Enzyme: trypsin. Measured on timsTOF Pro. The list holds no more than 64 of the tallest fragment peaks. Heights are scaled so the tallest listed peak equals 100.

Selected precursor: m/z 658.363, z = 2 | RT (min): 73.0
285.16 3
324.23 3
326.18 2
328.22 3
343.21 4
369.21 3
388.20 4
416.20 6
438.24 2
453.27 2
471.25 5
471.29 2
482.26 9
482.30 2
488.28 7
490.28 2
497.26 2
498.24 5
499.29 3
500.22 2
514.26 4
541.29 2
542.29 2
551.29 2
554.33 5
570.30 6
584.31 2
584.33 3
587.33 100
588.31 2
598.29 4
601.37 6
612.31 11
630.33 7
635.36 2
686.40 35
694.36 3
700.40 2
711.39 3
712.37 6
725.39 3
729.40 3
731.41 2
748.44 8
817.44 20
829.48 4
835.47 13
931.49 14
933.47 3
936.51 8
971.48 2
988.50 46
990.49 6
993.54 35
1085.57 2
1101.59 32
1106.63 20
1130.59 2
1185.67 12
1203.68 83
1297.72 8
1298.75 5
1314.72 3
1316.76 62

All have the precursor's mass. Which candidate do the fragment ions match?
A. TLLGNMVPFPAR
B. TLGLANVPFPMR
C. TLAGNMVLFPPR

Choose A, TLLGNMVPFPAR.

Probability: 99%
Assigned peaks:
587.33: y5
988.50: y9
686.40: y6
1101.59: y10
817.44: y7
931.49: y8
482.26: b5-17
630.33: b6
712.37: b7-17
416.20: int LGNM
570.30: y5-17
343.21: y3
285.16: int LGN
711.39: b7-18
729.40: b7
499.29: b5
328.22: b3
490.28: y4
471.29: a5
326.18: y3-17
971.48: y9-17